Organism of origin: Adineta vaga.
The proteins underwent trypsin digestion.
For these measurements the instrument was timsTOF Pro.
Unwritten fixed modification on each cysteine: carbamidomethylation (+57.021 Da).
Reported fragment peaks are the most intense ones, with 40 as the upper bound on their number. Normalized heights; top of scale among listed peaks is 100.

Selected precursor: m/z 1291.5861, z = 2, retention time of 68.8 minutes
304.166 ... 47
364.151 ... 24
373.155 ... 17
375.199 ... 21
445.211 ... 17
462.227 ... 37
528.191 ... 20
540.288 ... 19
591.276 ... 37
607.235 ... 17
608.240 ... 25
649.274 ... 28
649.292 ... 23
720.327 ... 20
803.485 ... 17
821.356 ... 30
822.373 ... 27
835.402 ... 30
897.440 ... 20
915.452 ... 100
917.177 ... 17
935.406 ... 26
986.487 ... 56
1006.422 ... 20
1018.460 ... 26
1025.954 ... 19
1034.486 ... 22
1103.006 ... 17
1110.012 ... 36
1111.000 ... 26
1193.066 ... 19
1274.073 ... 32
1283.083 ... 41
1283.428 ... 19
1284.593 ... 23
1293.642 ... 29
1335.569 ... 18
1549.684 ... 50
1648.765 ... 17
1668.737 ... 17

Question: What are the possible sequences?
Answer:
  AEYGLDATNVGDEGGFAPNIESAER | high

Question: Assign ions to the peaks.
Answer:
304.166: y_2
375.199: y_3
462.227: y_4
591.276: y_5
915.452: y_8
986.487: y_9
1110.012: y_22++
364.151: b_3
649.274: b_6
720.327: b_7
821.356: b_8
935.406: b_9
1034.486: b_10
1335.569: b_13
445.211: y_4-NH3
897.440: y_8-H2O
1283.083: precursor-NH3++